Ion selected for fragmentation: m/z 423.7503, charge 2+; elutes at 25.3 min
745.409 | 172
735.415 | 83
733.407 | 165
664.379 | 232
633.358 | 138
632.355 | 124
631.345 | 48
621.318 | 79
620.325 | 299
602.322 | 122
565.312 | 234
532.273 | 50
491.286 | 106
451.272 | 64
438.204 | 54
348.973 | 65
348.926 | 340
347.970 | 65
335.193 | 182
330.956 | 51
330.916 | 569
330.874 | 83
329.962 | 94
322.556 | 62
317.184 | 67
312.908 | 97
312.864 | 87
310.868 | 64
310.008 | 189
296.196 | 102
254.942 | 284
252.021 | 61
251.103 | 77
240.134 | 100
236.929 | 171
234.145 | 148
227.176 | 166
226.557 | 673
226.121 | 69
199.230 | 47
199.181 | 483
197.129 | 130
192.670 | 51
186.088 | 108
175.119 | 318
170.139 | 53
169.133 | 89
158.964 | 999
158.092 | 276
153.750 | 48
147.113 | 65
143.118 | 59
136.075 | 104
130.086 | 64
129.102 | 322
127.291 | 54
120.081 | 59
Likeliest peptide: LLEGVTSK
How sure: confident, 99%
Modified residues: none
Chemical formula: C37H67N9O13
Precursor error: +0.3 ppm
Backbone bonds with an ion: 6 of 7
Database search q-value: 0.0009
Neutral mass: 845.486 Da
Order not fixed by the main ion series: G4-V5
Fragment assignments: 199.18 a2+, 129.10 y1-H2O+, 620.33 y6+, 335.19 y3+, 227.18 b2+, 733.41 y7+, 234.15 y2+, 602.32 y6-H2O+, 491.29 y5+, 317.18 y3-H2O+, 147.11 y1+, 130.09 y1-NH3+

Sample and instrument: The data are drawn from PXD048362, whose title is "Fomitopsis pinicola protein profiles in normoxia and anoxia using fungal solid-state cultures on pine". The sample material stems from Fomitopsis pinicola. The digestion used trypsin. Which instrument? Orbitrap Exploris 480.